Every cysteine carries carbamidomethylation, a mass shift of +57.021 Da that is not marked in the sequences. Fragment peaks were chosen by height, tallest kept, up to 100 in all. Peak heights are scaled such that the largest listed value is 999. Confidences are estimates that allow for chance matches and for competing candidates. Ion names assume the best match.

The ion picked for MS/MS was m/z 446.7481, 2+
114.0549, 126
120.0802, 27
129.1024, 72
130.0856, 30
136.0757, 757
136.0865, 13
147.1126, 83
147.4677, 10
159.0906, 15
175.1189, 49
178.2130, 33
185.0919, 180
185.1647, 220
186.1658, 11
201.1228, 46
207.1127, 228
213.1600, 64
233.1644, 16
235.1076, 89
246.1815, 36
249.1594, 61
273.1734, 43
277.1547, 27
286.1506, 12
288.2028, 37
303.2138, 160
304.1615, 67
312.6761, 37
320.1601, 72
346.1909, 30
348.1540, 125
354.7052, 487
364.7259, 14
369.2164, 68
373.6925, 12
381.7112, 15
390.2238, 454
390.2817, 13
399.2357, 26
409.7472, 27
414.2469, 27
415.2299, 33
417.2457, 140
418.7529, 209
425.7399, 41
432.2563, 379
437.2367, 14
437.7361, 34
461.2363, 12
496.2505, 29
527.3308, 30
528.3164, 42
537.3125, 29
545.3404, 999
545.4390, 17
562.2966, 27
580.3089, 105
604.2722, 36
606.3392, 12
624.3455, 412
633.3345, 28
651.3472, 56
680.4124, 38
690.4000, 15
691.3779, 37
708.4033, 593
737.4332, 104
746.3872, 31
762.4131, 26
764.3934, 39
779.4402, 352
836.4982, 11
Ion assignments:
mz,ion
147.1126,y(1) +K
303.2138,y(2) +R
432.2563,y(3) +E
545.3404,y(4) +L
273.1734,y(4)++
708.4033,y(5) +Y
354.7052,y(5)++
779.4402,y(6) +A
390.2238,y(6)++
114.0549,b(1) +[Acetyl]-A
185.0919,b(2) +A
348.1540,b(3) +Y
461.2363,b(4) +L
746.3872,b(6) +ER
373.6925,b(6)++
129.1024,y(1)-H2O
130.0856,y(1)-NH3
414.2469,y(3)-H2O
415.2299,y(3)-NH3
527.3308,y(4)-H2O
528.3164,y(4)-NH3
691.3779,y(5)-NH3
346.1909,y(5)-NH3++
762.4131,y(6)-NH3
381.7112,y(6)-NH3++
320.1601,a(3)
207.1127,AY-CO internal
235.1076,AY internal
249.1594,YL-CO internal
277.1547,YL internal
286.1506,ER internal
399.2357,LER internal
562.2966,YLER internal
136.0757,imm(Y)
ID: [Acetyl]-AAYLERK (confidence 90%)
Precursor error: +0.3 ppm
Bond coverage: 6 of 6
Order not fixed by the main ion series: none

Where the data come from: Sample details: run type: standard; material: synthetic tryptic peptide pool. Precursors were fragmented using HCD; instrument: Orbitrap Fusion ETD. Sample: chemically synthesised peptides.